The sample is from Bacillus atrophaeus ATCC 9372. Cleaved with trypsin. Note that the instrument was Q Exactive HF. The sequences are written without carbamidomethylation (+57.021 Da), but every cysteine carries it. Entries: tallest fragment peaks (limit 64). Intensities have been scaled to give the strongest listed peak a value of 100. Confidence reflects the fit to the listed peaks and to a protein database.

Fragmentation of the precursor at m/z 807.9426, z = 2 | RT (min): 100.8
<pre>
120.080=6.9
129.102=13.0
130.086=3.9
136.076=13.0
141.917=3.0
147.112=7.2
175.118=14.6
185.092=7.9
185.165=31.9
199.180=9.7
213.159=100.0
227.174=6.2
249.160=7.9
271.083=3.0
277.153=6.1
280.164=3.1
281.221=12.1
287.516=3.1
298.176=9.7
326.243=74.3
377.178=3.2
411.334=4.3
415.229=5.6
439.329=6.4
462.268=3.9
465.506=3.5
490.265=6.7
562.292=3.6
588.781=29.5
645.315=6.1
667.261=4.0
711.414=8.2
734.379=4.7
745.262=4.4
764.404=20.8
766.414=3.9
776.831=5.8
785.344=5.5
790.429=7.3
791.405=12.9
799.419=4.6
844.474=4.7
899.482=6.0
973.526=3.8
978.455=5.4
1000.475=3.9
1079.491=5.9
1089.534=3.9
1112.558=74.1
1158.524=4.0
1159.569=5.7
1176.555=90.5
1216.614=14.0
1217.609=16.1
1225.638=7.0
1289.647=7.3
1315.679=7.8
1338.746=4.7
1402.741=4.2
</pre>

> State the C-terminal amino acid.
Arginine [R].

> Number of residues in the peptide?
Peptide length = 14 residues.

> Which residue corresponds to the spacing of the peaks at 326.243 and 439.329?
That is a gap of 113.086, so it matches leucine or isoleucine (L/I) (residue mass 113.084).

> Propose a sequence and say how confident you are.
VIIIPTDEEVM[Oxidation]IAR
Certainty: 0.99
Other contenders: none found

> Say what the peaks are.
* 175.118 = y1
* 185.165 = a2
* 199.180 = internal II-CO
* 213.159 = b2
* 227.174 = internal II
* 326.243 = b3
* 411.334 = a4
* 439.329 = b4
* 588.781 = y10²⁺
* 645.315 = y11²⁺
* 734.379 = y6
* 799.419 = prec-NH3²⁺
* 978.455 = y8
* 1079.491 = y9
* 1112.558 = y10-CH4SO
* 1158.524 = y10-H2O
* 1176.555 = y10
* 1225.638 = y11-CH4SO
* 1289.647 = y11
* 1402.741 = y12

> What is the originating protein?
Acetate kinase (ackA, A0ABN3ZCA5), residues 375 to 388.

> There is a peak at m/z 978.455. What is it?
m/z 978.455 represents y8, namely the last 8 residues (DEEVMIAR), charge 1+.